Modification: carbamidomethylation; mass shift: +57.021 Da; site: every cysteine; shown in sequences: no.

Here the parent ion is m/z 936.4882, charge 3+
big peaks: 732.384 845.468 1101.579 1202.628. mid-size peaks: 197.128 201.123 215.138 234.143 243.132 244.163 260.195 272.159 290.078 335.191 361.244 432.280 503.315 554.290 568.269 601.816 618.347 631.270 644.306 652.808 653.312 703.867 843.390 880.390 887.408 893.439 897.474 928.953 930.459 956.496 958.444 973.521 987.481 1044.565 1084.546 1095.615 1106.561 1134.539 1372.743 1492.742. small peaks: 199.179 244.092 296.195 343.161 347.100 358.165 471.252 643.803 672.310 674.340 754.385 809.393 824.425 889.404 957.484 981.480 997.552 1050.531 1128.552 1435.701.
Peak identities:
1101.579	y11
732.384	y7
1202.628	y12
845.468	y8
361.244	y3
215.138	TI internal
201.123	b2
1372.743	y14
1044.565	y10
503.315	y5
272.159	TIG internal
432.280	y4
973.521	y9
631.270	b5
197.128	TI-H2O internal
1134.539	b9
601.816	y12^2
987.481	b8
260.195	y2
956.496	y9-NH3
652.808	b11-H2O^2
618.347	y6
1492.742	b13
1084.546	y11-NH3
1435.701	b12
343.161	LND internal
Possible peptides:
* VTDEWKDLFSTIGLTGAQLNDAATLK (confidence 99%)
Modified residues: none; Calculated monoisotopic mass: 2806.4389 Da; Intensity explained: 62%; Bond coverage: 17 of 25; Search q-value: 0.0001; Protein: WH1 domain-containing protein (TRIADDRAFT_54962, B3RTH0); Location: 256-281; Measured neutral mass: 2806.443 Da

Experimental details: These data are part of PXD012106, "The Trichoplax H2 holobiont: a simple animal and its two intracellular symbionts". Species sampled: Trichoplax sp. H2. Experimental condition: material: whole animals. Protease for the digest: trypsin. These are HCD spectra acquired on Q Exactive.